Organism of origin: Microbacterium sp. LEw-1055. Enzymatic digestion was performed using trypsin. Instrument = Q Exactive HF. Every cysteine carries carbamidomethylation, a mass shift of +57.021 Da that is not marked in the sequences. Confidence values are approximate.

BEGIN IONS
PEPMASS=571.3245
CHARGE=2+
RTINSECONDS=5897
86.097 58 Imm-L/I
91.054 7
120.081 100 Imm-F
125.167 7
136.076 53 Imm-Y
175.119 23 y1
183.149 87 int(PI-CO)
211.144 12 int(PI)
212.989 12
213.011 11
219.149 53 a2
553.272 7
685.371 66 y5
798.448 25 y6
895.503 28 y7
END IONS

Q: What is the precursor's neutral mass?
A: Take the m/z, subtract 1.00728, multiply what remains by 2, and you get 1140.634 Da.

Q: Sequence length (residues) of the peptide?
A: Residue count: 9.

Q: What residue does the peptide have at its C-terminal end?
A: R, that is, arginine.

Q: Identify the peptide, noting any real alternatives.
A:
  FVPISFLYR: near certain, 99%

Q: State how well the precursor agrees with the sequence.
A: Calculated m/z: 571.3239; error: +1.1 ppm.

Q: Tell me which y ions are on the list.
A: y1, y5, y6 and y7.

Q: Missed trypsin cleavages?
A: None present.

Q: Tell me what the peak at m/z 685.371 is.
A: The ion at m/z 685.371 is y5, corresponding to the last 5 residues (SFLYR), charge 1+.